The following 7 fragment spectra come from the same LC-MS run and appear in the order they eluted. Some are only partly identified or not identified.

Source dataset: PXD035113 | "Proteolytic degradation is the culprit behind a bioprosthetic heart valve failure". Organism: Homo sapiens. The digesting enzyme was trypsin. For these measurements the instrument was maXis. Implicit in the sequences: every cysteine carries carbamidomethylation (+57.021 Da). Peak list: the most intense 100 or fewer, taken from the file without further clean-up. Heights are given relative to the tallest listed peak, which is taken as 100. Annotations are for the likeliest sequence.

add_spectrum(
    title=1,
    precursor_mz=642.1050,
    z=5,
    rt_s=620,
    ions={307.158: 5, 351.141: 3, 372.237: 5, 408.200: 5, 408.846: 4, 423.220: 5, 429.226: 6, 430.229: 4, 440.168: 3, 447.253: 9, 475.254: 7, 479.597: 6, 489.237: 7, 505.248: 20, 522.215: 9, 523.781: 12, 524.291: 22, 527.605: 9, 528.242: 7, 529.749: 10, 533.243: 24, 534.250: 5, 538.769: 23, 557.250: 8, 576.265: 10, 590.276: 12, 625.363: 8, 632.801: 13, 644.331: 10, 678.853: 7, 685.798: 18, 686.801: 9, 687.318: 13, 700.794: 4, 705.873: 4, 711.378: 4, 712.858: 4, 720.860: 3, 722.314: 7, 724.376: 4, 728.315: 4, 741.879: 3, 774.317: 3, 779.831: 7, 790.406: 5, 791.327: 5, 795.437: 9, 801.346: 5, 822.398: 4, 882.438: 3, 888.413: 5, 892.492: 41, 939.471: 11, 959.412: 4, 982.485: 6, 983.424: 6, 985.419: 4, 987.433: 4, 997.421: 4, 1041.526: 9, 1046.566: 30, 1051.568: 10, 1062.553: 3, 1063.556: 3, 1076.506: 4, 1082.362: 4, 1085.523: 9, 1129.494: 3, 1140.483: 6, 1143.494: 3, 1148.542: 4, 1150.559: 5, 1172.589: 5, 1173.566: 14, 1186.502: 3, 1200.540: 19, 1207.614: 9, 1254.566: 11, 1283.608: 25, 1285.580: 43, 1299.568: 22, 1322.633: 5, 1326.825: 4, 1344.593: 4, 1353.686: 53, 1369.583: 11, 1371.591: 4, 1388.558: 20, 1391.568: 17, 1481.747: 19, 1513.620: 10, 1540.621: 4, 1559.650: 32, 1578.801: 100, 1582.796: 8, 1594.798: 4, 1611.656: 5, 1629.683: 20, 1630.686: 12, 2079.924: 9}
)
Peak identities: none made
Proposed sequence: no confident match
Precursor neutral mass: 3205.489 Da

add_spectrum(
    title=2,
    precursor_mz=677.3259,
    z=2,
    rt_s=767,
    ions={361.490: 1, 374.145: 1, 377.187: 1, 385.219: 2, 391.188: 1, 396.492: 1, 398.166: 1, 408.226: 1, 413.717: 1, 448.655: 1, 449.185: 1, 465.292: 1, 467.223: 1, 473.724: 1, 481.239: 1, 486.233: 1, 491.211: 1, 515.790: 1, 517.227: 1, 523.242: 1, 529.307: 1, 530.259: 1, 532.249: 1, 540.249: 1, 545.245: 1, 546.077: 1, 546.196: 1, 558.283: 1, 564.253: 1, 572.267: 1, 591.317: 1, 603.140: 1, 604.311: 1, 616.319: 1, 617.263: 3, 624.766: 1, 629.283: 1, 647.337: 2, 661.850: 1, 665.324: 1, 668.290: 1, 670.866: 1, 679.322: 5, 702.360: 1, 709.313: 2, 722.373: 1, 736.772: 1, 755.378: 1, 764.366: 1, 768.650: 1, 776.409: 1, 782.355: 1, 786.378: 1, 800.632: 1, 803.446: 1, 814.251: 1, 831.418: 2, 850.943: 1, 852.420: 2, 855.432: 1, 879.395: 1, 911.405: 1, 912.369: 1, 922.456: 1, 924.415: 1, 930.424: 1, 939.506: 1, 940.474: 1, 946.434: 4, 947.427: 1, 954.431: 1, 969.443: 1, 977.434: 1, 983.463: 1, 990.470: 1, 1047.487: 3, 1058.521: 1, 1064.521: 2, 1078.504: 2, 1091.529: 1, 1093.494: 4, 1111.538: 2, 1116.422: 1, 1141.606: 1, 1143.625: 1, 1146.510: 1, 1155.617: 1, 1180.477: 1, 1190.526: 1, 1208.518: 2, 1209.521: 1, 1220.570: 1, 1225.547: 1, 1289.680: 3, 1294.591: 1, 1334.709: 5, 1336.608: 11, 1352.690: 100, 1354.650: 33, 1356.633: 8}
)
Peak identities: 946.434 [b8] | 1093.494 [b9] | 385.219 [b3] | 709.313 [y6] | 702.360 [b6] | 969.443 [y8] | 473.724 [b8²⁺] | 408.226 [y3] | 1190.526 [b10-NH3]
Proposed sequence: RVEPYGEN[Deamidated]FNK 75%
Precursor neutral mass: 1352.637 Da

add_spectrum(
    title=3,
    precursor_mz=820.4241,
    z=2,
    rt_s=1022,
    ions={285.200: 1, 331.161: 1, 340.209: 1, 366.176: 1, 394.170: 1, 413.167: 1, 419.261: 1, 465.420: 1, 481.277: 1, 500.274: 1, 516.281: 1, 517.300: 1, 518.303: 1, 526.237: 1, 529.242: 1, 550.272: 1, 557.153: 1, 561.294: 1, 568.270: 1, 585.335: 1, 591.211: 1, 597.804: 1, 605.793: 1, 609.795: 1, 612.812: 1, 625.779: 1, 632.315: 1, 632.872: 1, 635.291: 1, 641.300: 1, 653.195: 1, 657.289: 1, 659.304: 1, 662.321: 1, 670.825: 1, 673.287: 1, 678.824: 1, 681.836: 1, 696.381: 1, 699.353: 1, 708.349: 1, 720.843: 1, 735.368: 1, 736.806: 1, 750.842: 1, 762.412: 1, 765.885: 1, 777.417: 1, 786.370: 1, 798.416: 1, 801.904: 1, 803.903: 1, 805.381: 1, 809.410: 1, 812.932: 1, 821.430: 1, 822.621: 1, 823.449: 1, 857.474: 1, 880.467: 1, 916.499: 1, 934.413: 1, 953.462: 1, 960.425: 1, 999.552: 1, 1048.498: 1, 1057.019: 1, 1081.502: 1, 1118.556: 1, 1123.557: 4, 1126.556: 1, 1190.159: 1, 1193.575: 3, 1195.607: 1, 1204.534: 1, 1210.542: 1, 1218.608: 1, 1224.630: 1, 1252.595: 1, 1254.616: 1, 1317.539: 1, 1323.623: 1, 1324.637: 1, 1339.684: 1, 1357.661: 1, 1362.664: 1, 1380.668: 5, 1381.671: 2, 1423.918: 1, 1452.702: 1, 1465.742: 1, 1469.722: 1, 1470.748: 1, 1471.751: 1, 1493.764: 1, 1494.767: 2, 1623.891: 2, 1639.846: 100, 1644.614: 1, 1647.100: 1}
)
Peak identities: 1639.846 [precursor] | 1380.668 [b11] | 1123.557 [b9] | 1193.575 [y9] | 1381.671 [b11+i] | 500.274 [y4-NH3] | 1452.702 [y11-NH3] | 517.300 [y4] | 1493.764 [b12] | 916.499 [y7] | 518.303 [y4+i] | 681.836 [b11-H2O²⁺] | 880.467 [b7] | 735.368 [y11²⁺] | 632.315 [y5] | 678.824 [y10²⁺] | 1465.742 [a12] | 1469.722 [y11] | 1362.664 [b11-H2O]
Proposed sequence: AVLYNYRQN[Deamidated]QELK 70%; else AVLYN[Deamidated]YRQNQELK 5%; else AVLYNYRQ[Deamidated]NQELK 5%
Positional isomers that this scan does not fully resolve.
Precursor neutral mass: 1638.834 Da

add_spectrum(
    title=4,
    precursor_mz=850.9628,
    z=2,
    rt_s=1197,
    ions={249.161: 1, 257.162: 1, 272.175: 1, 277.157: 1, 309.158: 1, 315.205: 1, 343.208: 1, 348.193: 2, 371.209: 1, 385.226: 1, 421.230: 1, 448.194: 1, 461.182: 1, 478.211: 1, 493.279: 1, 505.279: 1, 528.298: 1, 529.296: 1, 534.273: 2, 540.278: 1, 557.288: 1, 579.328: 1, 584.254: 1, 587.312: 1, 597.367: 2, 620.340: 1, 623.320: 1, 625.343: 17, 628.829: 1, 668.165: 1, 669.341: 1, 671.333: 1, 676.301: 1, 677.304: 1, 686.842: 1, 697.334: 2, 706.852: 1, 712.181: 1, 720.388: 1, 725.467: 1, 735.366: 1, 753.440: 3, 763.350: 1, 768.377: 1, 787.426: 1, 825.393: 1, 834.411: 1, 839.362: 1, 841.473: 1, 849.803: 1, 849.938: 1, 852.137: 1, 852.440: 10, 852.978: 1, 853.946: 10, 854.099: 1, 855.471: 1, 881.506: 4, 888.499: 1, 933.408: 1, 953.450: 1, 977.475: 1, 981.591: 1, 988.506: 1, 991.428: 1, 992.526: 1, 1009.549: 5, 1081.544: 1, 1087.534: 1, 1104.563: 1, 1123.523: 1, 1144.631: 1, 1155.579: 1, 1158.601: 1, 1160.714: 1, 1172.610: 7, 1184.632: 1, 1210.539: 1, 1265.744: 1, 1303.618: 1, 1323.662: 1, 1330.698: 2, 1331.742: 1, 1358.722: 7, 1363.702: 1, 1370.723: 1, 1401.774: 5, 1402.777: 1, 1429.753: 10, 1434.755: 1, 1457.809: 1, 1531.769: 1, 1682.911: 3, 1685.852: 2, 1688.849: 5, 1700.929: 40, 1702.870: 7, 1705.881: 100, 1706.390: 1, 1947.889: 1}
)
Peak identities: 1700.929 [precursor] | 1401.774 [y12] | 597.367 [y6] | 371.209 [b3] | 1144.631 [y10] | 720.388 [b12-H2O²⁺] | 272.175 [a2] | 1104.563 [b8] | 529.296 [a4] | 725.467 [y7] | 981.591 [y9] | 1402.777 [y12+i] | 315.205 [y3] | 1087.534 [b8-NH3] | 343.208 [a3] | 557.288 [b4]
Proposed sequence: WLAWYQQKPGKAPK 65%
Precursor neutral mass: 1699.911 Da

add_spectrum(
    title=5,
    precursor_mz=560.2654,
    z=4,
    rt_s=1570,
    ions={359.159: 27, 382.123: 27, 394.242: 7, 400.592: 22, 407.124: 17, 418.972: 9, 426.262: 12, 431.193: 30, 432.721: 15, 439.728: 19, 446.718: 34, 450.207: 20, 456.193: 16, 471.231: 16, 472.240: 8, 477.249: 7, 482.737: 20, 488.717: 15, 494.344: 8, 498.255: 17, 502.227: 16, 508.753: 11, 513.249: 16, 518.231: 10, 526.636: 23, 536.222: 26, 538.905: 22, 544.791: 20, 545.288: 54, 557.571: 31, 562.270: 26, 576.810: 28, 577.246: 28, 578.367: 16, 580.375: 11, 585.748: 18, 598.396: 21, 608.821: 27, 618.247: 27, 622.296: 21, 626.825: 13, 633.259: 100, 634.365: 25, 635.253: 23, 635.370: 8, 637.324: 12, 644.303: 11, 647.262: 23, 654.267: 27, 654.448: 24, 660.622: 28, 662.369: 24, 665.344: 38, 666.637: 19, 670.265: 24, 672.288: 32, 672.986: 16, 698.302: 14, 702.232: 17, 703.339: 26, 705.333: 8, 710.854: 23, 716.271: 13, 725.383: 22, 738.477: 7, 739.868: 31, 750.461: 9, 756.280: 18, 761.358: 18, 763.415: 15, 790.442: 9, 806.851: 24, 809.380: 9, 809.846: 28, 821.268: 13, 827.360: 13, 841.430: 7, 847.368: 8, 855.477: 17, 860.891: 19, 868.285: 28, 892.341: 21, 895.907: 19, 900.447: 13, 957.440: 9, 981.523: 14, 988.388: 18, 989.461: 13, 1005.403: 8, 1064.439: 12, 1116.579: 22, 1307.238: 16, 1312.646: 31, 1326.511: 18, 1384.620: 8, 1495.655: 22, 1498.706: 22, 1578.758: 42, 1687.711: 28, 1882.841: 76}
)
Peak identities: none made
Proposed sequence: unassigned
Precursor neutral mass: 2237.032 Da

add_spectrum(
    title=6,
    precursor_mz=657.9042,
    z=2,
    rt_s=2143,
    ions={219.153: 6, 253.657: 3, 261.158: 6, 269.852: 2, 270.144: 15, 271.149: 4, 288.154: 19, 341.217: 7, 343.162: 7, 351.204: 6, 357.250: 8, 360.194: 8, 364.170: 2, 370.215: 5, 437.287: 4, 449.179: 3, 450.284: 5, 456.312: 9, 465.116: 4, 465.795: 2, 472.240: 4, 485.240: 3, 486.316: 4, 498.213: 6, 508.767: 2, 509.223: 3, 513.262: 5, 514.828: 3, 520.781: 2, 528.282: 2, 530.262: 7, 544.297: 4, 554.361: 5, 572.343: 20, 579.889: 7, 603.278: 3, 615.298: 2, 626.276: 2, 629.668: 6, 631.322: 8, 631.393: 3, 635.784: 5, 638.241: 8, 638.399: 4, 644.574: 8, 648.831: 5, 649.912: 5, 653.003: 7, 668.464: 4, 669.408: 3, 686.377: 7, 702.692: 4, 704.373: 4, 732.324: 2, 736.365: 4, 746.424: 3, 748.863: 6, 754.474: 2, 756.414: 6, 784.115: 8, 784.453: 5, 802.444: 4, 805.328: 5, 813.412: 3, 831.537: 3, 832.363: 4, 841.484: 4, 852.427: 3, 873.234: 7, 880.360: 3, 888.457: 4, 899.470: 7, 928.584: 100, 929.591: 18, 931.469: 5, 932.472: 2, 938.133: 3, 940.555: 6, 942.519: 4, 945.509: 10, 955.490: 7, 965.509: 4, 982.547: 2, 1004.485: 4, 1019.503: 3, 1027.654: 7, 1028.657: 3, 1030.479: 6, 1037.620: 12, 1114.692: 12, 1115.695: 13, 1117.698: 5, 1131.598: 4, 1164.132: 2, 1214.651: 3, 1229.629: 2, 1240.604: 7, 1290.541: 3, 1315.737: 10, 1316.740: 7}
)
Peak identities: 928.584 [y8] | 572.343 [int PYVIV] | 288.154 [b3] | 929.591 [y8+i] | 270.144 [b3-H2O] | 1115.695 [y10+i] | 1037.620 [b10-H2O] | 1114.692 [y10] | 456.312 [y4] | 360.194 [int VPY] | 357.250 [y3] | 1027.654 [y9] | 940.555 [b9-H2O] | 841.484 [b8-H2O] | 668.464 [y6] | 271.149 [b3-H2O+i] | 1028.657 [y9+i] | 831.537 [y7]
Proposed sequence: SLSVPYVIVPLK 99%
Elemental formula: C64H107N13O16; Precursor error: -1.5 ppm; Explained intensity: 41%; Precursor neutral mass: 1313.794 Da; Peptide ends: one end was not made by the enzyme

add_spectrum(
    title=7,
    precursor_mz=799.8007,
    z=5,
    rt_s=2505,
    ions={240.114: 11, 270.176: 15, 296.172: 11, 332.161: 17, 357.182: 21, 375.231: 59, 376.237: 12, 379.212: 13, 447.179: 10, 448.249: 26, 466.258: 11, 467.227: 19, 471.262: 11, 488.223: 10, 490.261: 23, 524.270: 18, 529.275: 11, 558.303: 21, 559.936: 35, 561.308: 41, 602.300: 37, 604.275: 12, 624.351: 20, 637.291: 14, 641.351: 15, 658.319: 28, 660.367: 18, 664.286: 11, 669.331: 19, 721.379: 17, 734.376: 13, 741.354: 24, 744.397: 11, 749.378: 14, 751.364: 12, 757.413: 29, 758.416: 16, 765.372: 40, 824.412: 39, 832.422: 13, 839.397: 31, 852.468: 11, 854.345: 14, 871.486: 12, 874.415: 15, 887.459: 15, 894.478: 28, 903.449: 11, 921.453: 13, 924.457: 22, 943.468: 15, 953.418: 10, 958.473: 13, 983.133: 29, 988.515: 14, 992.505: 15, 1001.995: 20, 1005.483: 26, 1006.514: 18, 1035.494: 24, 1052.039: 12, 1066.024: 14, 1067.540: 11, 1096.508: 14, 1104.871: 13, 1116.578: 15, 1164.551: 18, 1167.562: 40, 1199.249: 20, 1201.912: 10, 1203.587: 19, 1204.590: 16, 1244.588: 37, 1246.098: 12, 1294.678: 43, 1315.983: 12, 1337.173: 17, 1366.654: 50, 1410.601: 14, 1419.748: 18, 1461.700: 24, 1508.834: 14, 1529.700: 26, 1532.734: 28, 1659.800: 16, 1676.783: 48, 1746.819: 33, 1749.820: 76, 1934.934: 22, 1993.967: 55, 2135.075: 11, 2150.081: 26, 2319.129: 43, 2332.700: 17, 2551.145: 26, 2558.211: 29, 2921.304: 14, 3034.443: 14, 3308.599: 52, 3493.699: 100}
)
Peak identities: 3493.699 [y30] | 375.231 [y3] | 1993.967 [y17] | 1366.654 [y12] | 1676.783 [y14] | 561.308 [y5] | 765.372 [y13²⁺] | 1244.588 [y21²⁺] | 602.300 [y11²⁺] | 757.413 [y7] | 894.478 [y8] | 1529.700 [y13] | 490.261 [y4] | 1203.587 [y11] | 660.367 [y6] | 332.161 [int PSF] | 1204.590 [y11+i] | 758.416 [y7+i] | 874.415 [y15²⁺] | 992.505 [b18-H2O²⁺] | 1066.024 [b19-H2O²⁺] | 379.212 [y7²⁺] | 376.237 [y3+i]
Proposed sequence: TLTSVSVFVDHHLAPSFYFVAFYYHGDHPVAN[Deamidated]SLR 90%
Elemental formula: C189H264N46O51; Precursor error: +4.8 ppm; Explained intensity: 33%; Precursor neutral mass: 3993.967 Da